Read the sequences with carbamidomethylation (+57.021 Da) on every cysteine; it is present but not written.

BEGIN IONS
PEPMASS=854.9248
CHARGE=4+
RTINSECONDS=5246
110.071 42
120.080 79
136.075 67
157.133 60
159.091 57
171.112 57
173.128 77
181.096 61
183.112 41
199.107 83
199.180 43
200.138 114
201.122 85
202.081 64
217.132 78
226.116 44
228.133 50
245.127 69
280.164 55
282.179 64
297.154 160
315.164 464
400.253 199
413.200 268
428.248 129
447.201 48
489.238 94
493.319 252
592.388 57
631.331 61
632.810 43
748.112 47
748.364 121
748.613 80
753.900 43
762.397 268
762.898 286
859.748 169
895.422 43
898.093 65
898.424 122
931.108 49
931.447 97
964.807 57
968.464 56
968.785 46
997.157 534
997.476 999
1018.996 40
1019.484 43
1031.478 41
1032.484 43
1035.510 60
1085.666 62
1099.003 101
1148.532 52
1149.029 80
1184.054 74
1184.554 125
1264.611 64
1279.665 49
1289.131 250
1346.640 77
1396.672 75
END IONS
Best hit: LSNLPTVDPIAVCHELYNTIRDYKDEQGR (0.90)
Intensity explained: 50%
Protein: Protein polybromo-1 (PBRM1, Q86U86)
Location: 38-66
Neutral mass: 3415.670 Da
Stretches of unproven order: L1-S2, P9-I10, C13-N18, T19-D22, Y23-D25, E26-R29
Annotated peaks: H immonium 110.071; Y immonium 136.075; a2 173.128; b2-H2O 183.112; b2 201.122; y4²⁺ 245.127; internal-PIA 282.179; b3-H2O 297.154; b3 315.164; a4 400.253; internal-PTVD 413.200; b4 428.248; y4 489.238; y21³⁺ 859.748; y7 895.422; y22³⁺ 898.093; y22³⁺ 13C 898.424; y23³⁺ 931.108; y23³⁺ 13C 931.447; y24³⁺ 964.807; y25³⁺ 997.157; b18²⁺ 1018.996; y17²⁺ 1099.003; y18²⁺ 1148.532; y18²⁺ 13C 1149.029; y19²⁺ 1184.054; y19²⁺ 13C 1184.554; y21²⁺ 1289.131; y22²⁺ 1346.640

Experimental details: The sample under study is from Homo sapiens. Sample conditions: extract: whole proteome; method: triplex SILAC (light/medium/heavy), basic reversed-phase fractionation, Q Exactive; silac mix: light lenalidomide 1 uM, medium lenalidomide 10 uM, heavy DMSO; fraction: 23. Digestion was done with trypsin. Which fragmentation method? HCD.